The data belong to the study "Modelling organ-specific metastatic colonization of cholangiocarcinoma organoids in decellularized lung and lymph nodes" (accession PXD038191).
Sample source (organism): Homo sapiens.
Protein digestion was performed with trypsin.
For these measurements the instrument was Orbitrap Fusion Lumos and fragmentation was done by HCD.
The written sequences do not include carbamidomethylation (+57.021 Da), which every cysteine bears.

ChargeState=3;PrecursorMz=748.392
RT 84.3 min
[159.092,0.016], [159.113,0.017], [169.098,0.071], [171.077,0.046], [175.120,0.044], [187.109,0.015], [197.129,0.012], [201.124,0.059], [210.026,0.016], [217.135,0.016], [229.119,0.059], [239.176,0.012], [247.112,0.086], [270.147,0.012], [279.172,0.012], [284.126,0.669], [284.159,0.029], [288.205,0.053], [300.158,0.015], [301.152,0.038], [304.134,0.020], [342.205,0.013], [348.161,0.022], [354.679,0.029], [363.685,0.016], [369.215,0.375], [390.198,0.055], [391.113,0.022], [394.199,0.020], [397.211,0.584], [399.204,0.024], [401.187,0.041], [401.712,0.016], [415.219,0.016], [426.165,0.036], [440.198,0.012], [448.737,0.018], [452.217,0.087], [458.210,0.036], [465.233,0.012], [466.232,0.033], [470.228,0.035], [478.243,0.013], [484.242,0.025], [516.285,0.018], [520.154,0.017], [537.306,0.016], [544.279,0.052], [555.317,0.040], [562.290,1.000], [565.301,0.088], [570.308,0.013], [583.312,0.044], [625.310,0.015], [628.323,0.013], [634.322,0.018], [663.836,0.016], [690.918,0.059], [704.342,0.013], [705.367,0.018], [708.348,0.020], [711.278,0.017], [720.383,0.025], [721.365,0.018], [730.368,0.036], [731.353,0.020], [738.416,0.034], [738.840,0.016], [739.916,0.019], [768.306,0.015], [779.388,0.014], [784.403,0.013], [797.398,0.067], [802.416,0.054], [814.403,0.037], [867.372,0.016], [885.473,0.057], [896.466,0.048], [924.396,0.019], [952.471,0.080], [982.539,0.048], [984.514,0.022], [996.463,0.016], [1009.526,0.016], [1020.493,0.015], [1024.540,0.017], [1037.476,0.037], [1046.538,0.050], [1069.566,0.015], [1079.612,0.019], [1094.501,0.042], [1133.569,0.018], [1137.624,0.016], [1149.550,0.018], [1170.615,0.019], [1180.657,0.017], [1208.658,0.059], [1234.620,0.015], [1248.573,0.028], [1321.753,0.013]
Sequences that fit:
- HATPAFTAVLTSPFPASGMP(ox)VK [45%]
- HATPAFTAVLTSPFPASGM(ox)PVK [40%]
The fragments leave the site open.
Assignments, taking the likeliest candidate: 634.322 -> y6; 705.367 -> y7; 802.416 -> y8; 401.712 -> y8^2; 1046.538 -> y10; 1133.569 -> y11; 1234.620 -> y12; 478.243 -> b5; 625.310 -> b6; 363.685 -> b7^2; 797.398 -> b8; 399.204 -> b8^2; 896.466 -> b9; 448.737 -> b9^2; 342.205 -> y3-17; 784.403 -> y8-18; 708.348 -> b7-18; 354.679 -> b7-18^2; 779.388 -> b8-18; 390.198 -> b8-18^2